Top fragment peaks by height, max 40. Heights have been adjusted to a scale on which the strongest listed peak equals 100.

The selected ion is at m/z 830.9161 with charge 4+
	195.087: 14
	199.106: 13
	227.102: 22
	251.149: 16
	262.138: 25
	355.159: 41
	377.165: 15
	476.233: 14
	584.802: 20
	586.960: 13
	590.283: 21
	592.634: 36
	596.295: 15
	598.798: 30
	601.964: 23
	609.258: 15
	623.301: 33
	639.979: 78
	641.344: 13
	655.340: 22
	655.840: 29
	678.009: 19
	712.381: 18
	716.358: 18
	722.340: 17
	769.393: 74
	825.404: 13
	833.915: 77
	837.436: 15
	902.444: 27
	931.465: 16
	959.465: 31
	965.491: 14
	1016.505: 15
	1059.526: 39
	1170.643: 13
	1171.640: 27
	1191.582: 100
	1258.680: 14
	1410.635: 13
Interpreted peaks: 262.138 y2+ | 377.165 y3+ | 476.233 y4+ | 623.301 y5+ | 837.436 y7+ | 965.491 y8+ | 1191.582 y10+ | 596.295 y10++ | 931.465 b8+ | 1059.526 b9+ | 598.798 b10++ | 655.340 b11++ | 769.393 b13++ | 833.915 b14++ | 902.444 b15++ | 601.964 b15+++ | 959.465 b16++ | 639.979 b16+++ | 590.283 b10-NH3++ | 825.404 b14-NH3++ | 199.106 PE-CO internal | 227.102 PE internal | 251.149 HL internal | 355.159 PEQ internal | 716.358 PEQTLF internal | 655.840 b11++ isotope
Candidate: RKPNANSYQHLIDEHNLVPEQTLFVDDK
Posterior probability: 99%
Elemental formula: C146H226N42O47
Theoretical neutral mass: 3319.6586 Da
Precursor error: -7.0 ppm
Matched intensity: 77%
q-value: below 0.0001
From protein: HAD-superfamily hydrolase, subfamily IA, variant 3 (Fjoh_0002, A5FP25)
Protein positions: 140-167
Protein's organism: Flavobacterium johnsoniae

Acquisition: The sample was taken from Flavobacterium johnsoniae UW101. Conditions of this sample: strain: UW101; material: soluble fraction; extract: SDS-PAGE gel bands, trypsin digest. Proteolytic enzyme: trypsin. Measured on Orbitrap Fusion Lumos.